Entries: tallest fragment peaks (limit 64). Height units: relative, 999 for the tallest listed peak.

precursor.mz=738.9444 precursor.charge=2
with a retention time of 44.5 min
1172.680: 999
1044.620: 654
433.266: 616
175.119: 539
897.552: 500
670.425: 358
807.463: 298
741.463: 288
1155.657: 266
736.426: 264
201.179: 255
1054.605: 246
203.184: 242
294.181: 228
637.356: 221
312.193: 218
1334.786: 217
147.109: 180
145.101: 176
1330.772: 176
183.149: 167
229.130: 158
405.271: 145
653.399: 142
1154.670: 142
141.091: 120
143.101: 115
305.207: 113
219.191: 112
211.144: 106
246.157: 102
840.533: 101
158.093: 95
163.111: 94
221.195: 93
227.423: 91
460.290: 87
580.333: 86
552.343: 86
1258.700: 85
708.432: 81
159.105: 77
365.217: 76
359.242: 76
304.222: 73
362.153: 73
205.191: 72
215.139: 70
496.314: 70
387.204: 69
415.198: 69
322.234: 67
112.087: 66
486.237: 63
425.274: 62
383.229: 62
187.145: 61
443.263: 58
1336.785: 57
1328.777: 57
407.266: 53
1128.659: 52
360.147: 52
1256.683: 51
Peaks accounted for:
m/z 175.119: y1
m/z 246.157: y2
m/z 359.242: y3
m/z 460.290: y4
m/z 670.425: y6
m/z 741.463: y7
m/z 840.533: y8
m/z 897.552: y9
m/z 1044.620: y10
m/z 433.266: b1
m/z 580.333: b2
m/z 637.356: b3
m/z 736.426: b4
m/z 807.463: b5
m/z 158.093: y1-NH3
m/z 229.130: y2-NH3
m/z 443.263: y4-NH3
m/z 653.399: y6-NH3
m/z 405.271: a1
m/z 552.343: a2
m/z 708.432: a4
m/z 183.149: int. PI-CO
m/z 187.145: int. IT-CO
m/z 211.144: int. PI
m/z 215.139: int. IT
m/z 294.181: int. PIT-H2O
m/z 312.193: int. PIT
m/z 383.229: int. APIT
m/z 425.274: int. PITI
m/z 496.314: int. PITIA
m/z 112.087: imm(R-NH3)
Suggested sequence: [iTRAQ8plex]-QFGVAPITIAR
Match probability: 0.99
Not ruled out: none in contention
Mods: an iTRAQ 8-plex tag on the N-terminus; Elemental formula: C61[13C]7H113N18[15N]O17; Precursor mass error: -1.7 ppm; Matched intensity: 56%; Cleavages seen: 9 of 10; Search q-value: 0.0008; Residues the ladder does not order: P6-I7

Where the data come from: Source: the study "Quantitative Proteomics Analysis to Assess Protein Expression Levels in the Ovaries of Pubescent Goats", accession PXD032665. The analysed material came from Capra hircus. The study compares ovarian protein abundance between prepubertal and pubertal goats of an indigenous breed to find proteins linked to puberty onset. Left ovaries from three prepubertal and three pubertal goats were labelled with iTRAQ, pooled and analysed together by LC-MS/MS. Recorded for this sample: strain: Anhui white goat; material: ovary; itraq mix: prepubertal and pubertal ovaries. Enzyme used for proteolysis: trypsin. Instrument: Q Exactive HF.